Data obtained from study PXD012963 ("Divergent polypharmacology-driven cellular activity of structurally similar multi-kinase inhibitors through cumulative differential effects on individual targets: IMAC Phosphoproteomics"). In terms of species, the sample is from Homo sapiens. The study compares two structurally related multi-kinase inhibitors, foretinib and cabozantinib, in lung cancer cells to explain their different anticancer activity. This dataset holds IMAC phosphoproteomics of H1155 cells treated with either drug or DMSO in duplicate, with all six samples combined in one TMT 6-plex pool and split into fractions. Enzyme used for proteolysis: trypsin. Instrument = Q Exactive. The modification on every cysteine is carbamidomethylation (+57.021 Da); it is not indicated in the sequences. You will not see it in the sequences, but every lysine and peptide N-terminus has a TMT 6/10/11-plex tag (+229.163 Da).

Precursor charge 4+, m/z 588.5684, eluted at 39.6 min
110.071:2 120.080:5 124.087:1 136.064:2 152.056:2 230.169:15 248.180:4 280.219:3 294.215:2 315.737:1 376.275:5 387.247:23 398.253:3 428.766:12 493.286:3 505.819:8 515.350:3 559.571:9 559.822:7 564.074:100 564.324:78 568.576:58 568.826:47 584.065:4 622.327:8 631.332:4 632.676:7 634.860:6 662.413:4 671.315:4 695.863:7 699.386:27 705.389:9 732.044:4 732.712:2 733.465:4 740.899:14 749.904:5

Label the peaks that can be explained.
y1 = 376.275; y6^2 = 505.819; y8^2 = 634.860; y9^2 = 699.386; b1^2 = 294.215; b3^2 = 387.247; b7^2 = 671.315; y2-17 = 515.350; y3-17 = 662.413; y10-98^2 = 740.899; b4-98^2 = 428.766; b5-98^2 = 493.286; b7-98^2 = 622.327; b8-98^2 = 695.863; precursor-98^4 = 564.074; precursor-18^4 = 584.065; imm F = 120.080; tag ion = 230.169; precursor-98^4+i = 564.324

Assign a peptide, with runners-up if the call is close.
KADT(ph)EEEFLAFRK 99%

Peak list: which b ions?
b1, b3 and b7.

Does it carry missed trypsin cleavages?
The count is 2, after K1 and R12.